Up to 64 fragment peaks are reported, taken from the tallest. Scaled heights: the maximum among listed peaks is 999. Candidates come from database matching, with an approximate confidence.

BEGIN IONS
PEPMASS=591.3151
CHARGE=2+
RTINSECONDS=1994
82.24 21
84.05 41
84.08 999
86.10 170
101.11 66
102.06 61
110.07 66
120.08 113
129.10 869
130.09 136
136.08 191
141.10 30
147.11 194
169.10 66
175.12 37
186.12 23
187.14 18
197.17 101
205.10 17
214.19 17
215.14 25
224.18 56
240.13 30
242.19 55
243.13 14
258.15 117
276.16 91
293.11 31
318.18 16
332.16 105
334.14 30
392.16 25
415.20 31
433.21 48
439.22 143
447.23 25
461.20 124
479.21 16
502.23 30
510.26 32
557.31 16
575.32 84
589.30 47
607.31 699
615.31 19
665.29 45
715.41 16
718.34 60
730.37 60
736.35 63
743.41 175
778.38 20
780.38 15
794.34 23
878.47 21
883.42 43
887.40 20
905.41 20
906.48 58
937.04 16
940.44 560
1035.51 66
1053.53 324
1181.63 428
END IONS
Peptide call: KLGFEPAYEK
Estimated probability: 50%
Close rivals: KIGFEPAYEK, 50%
Precursor neutral mass: 1180.616 Da
Peak assignments, assuming the first:
84.05 Imm-E-18
84.08 Imm-K-17
86.10 Imm-L/I
101.11 a1
102.06 Imm-E
120.08 Imm-F
129.10 y1-18
130.09 y1-17
136.08 Imm-Y
141.10 int PA-28
147.11 y1
169.10 int PA
205.10 int GF
214.19 a2
224.18 b2-18
242.19 b2
258.15 y2-18
276.16 y2
293.11 int YE
318.18 int LGF
332.16 int PAY
334.14 int GFE
433.21 y7-18^2
439.22 y3
447.23 int LGFE
461.20 int EPAY
510.26 y4
557.31 b5-18
575.32 b5
589.30 y5-18
607.31 y5
715.41 a7
718.34 y6-18
736.35 y6
743.41 b7
878.47 a8
883.42 y7
906.48 b8
940.44 y8
1035.51 b9
1053.53 y9
1181.63 precursor

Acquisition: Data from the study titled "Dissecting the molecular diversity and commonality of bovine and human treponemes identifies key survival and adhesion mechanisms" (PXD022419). The sample: organism: Treponema phagedenis; material: cell pellet. The protein sample was treated with trypsin for digestion. What were the spectra measured on? Q Exactive.